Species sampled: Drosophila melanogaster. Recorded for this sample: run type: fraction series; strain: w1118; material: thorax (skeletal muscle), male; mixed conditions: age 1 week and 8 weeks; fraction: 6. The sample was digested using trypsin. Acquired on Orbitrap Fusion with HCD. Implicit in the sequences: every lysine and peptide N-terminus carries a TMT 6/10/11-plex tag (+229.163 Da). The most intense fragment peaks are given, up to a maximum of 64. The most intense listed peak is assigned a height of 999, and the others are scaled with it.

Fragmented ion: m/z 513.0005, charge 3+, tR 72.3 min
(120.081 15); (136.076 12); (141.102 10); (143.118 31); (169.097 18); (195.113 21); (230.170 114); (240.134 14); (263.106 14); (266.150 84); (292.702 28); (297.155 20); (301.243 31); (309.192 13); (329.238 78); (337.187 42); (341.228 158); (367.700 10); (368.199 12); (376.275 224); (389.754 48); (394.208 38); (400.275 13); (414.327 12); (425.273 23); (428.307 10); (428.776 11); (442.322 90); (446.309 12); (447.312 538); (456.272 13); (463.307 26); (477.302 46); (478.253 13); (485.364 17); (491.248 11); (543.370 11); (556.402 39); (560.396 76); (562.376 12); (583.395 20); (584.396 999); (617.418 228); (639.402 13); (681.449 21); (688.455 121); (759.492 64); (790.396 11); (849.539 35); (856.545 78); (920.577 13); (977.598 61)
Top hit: VIAAPPAAGIAK, probability 99%
Monoisotopic mass: 1535.9805 Da; Precursor mass error: -0.5 ppm
Fragment ions: {"141.102": "AP-CO internal", "169.097": "AP internal", "195.113": "PP internal", "230.170": "tag ion", "240.134": "AAP internal", "266.150": "APP internal", "297.155": "PAAG internal", "301.243": "a1", "329.238": "b1", "337.187": "AAPP internal", "376.275": "y1", "394.208": "PPAAG internal", "414.327": "a2", "428.776": "y7++", "442.322": "b2", "447.312": "y2", "477.302": "y8++", "485.364": "a3", "543.370": "y3-NH3", "556.402": "a4", "560.396": "y3", "584.396": "b4", "617.418": "y4", "681.449": "b5", "688.455": "y5", "759.492": "y6", "849.539": "b7", "856.545": "y7", "920.577": "b8", "977.598": "b9"}